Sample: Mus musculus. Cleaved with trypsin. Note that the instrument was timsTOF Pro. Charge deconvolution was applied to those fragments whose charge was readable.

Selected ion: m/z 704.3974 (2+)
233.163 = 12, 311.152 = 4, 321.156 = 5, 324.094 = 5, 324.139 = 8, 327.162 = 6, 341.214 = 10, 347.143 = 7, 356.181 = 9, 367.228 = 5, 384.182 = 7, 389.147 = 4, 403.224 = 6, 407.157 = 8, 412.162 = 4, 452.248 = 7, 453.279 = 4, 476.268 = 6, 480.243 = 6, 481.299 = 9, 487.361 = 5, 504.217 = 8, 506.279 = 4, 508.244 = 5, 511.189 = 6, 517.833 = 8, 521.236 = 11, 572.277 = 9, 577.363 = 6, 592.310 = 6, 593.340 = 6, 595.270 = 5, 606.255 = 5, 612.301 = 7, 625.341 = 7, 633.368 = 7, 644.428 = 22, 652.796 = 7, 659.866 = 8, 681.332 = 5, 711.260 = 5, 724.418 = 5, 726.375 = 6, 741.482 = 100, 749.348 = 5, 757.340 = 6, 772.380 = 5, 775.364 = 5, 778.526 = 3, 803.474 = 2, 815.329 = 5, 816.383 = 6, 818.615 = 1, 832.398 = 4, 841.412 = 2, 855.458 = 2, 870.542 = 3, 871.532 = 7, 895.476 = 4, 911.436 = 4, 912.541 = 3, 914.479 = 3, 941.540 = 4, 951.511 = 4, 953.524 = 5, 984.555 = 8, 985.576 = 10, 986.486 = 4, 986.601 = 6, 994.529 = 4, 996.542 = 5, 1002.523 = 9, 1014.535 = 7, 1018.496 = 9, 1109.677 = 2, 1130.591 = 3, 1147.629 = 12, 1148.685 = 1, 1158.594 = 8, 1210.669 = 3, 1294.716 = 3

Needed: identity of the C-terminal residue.
Lysine, K.

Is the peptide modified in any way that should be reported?
The answer is no.

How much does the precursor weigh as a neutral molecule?
Evaluating 2 × (m/z − 1.00728) gives 1406.780 Da.

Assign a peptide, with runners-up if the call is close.
LFYNEPGTLLIK, confident, 99%

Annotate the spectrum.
[(644.428, "y6"), (741.482, "y7"), (870.542, "y8"), (984.555, "y9"), (1147.629, "y10"), (1294.716, "y11"), (521.236, "b4-NH3"), (1018.496, "b9-NH3"), (1130.591, "b10-H2O"), (233.163, "a2"), (407.157, "internal YNE")]

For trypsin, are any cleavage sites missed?
No site was missed.

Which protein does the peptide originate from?
NADH-cytochrome b5 reductase 2 (Cyb5r2, Q3KNK3), residues 124 to 135.

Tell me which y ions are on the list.
y6, y7, y8, y9, y10 and y11.